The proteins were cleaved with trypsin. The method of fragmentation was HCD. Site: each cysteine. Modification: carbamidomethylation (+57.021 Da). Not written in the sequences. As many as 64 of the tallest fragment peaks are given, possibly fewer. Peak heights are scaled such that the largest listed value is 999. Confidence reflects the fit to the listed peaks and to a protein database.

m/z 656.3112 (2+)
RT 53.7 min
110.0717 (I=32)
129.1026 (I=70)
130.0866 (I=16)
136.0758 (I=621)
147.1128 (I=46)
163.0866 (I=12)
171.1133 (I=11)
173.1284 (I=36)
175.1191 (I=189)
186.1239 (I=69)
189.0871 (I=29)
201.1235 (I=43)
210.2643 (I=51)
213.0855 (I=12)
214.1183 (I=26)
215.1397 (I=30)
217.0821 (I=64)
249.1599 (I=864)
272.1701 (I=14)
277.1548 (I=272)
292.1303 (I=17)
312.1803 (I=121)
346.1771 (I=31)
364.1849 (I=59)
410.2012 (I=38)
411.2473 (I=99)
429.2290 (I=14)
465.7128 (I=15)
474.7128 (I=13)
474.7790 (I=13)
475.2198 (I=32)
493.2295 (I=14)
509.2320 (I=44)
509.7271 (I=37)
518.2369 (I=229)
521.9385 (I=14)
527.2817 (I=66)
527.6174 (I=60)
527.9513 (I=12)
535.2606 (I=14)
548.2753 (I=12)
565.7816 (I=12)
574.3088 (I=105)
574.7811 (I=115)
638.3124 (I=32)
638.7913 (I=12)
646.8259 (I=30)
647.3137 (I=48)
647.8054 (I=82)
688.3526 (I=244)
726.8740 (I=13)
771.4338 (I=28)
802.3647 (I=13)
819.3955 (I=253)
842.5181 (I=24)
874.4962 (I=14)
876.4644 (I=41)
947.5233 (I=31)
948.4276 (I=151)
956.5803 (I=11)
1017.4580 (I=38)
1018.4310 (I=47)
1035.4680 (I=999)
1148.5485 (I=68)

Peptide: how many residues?
Length: 10 residues.

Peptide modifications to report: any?
None.

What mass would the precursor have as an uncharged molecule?
1310.608 Da = 2 × (m/z − 1.00728).

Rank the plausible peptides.
YLSEMNYVHR (99%)

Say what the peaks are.
y1: 175.1191
y2: 312.1803
y3: 411.2473
y4: 574.3088
y5: 688.3526
y6: 819.3955
y6^2: 410.2012
y7: 948.4276
y8: 1035.4680
y8^2: 518.2369
y9: 1148.5485
y9^2: 574.7811
b2: 277.1548
b3: 364.1849
b4: 493.2295
y6-NH3: 802.3647
y7-H2O^2: 465.7128
y8-H2O: 1017.4580
y8-NH3: 1018.4310
y8-H2O^2: 509.2320
y8-NH3^2: 509.7271
y9-H2O^2: 565.7816
b3-H2O: 346.1771
b4-H2O: 475.2198
a2: 249.1599
prec-H2O^2: 647.3137
prec-NH3^2: 647.8054
int. LS-CO: 173.1284
int. SE-CO: 189.0871
int. LS: 201.1235
int. SE: 217.0821
imm(H): 110.0717
imm(Y): 136.0758

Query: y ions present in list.
y1, y2, y3, y4, y5, y6, y7, y8 and y9.